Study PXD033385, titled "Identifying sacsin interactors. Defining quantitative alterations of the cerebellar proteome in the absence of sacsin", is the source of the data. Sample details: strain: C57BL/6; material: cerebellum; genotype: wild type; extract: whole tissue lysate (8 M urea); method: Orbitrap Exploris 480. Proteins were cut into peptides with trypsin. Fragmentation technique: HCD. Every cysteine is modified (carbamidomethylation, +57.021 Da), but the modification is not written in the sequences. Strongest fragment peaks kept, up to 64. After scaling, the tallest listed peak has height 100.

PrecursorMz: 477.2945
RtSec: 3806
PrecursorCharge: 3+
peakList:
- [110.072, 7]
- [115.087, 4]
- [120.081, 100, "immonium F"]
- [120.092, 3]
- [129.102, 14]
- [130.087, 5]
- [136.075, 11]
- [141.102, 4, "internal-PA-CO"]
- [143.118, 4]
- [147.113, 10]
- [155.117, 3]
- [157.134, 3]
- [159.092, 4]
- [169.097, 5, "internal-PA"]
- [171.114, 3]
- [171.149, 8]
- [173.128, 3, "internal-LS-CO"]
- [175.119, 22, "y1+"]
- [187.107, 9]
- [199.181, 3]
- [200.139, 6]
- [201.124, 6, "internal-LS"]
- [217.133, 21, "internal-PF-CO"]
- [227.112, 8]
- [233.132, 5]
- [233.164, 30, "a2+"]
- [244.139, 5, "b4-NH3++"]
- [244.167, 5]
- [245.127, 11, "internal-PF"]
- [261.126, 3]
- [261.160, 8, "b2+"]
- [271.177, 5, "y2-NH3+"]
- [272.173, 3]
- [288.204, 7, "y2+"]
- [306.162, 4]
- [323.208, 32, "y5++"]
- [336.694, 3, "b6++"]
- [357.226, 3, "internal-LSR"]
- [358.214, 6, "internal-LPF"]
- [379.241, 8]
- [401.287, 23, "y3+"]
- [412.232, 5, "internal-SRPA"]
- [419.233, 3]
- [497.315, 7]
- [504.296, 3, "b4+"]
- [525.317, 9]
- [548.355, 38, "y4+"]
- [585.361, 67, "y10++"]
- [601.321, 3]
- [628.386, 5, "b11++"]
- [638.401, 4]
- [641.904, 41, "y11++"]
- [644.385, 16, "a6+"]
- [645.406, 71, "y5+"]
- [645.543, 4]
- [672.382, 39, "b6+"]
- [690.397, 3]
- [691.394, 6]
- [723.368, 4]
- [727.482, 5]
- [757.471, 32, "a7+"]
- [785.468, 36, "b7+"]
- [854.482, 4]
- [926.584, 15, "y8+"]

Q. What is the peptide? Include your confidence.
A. FLSRPALPFILR, probability 0.99

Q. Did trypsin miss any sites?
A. The peptide contains none.

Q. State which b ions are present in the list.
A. b2, b4, b6, b7 and b11.

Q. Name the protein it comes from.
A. E3 ubiquitin-protein ligase UBR4 (UBR4, Q5T4S7, Homo sapiens), residues 4713 to 4724; the same sequence is also encoded elsewhere (other genes: 1).

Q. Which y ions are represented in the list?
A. y1, y2, y3, y4, y5, y8, y10 and y11.